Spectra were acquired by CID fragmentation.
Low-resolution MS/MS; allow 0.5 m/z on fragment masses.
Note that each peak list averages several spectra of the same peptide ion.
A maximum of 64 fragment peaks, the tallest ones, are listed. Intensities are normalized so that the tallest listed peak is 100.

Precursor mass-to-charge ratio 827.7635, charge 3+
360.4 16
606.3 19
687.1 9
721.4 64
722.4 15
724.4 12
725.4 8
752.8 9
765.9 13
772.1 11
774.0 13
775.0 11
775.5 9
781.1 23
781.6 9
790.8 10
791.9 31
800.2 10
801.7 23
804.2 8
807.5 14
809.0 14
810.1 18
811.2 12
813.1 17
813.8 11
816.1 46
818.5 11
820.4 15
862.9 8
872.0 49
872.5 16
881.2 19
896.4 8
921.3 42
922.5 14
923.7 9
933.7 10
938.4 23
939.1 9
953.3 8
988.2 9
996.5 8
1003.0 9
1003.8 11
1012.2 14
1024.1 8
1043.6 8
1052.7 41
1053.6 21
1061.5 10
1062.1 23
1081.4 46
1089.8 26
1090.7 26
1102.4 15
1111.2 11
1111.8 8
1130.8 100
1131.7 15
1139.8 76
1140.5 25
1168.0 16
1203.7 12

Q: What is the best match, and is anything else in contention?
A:
* IFDLETQEKVDELTVDFVGVGK	very strong, 99%

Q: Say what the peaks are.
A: 360.4 = y4 or b6++; 606.3 = y6; 721.4 = y7; 722.4 = y7 13C; 724.4 = b12++; 772.1 = b13-H2O++; 781.1 = b13++; 820.4 = y8; 872.0 = b15-H2O++; 881.2 = b15++; 921.3 = y9; 938.4 = b16++; 1012.2 = b17++; 1052.7 = b18-H2O++; 1061.5 = b18++; 1111.2 = y20++; 1130.8 = b20-H2O++; 1139.8 = b20++; 1168.0 = b21++; 1203.7 = b10

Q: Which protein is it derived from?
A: Small ribosomal subunit protein RACK1 (cpc2, Q10281), residues 258 to 279.

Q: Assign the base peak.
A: m/z 1130.8 is assigned as b20-H2O++, that is, the first 20 residues (IFDLETQEKVDELTVDFVGV), charge 2+ after loss of water.